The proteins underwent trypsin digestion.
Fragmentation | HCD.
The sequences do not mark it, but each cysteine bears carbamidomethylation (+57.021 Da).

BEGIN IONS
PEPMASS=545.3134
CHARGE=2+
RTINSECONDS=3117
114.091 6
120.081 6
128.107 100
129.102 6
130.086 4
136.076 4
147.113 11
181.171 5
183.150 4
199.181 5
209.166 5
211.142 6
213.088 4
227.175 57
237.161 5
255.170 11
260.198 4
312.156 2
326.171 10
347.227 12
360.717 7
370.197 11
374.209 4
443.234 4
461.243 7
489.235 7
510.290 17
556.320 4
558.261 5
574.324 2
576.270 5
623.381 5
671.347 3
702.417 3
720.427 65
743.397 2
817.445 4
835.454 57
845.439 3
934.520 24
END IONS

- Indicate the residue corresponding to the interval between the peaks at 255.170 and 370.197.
  gap=115.027; residue=aspartate (D); residue mass=115.027

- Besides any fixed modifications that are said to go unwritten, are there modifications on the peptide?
  Yes, specifically acetylation on the N-terminus.

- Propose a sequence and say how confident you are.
  - [Acetyl]-LVDPLYSIK (confidence 99%)

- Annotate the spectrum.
  - 128.11: a1
- 129.10: y1-H2O
- 130.09: y1-NH3
- 136.08: imm. Y
- 147.11: y1
- 183.15: internal PL-CO
- 211.14: internal PL
- 213.09: internal DP
- 227.18: a2
- 237.16: b2-H2O
- 255.17: b2
- 260.20: y2
- 312.16: internal VDP
- 326.17: internal DPL
- 347.23: y3
- 360.72: y6++
- 370.20: b3
- 374.21: internal PLY
- 489.24: internal DPLY
- 510.29: y4
- 574.32: internal PLYSI
- 623.38: y5
- 702.42: y6-H2O
- 720.43: y6
- 743.40: b6
- 817.45: y7-H2O
- 835.45: y7
- 934.52: y8

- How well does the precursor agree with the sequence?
  We calculate m/z 545.3132, so the error is +0.4 ppm.

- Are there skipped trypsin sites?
  Count: 0.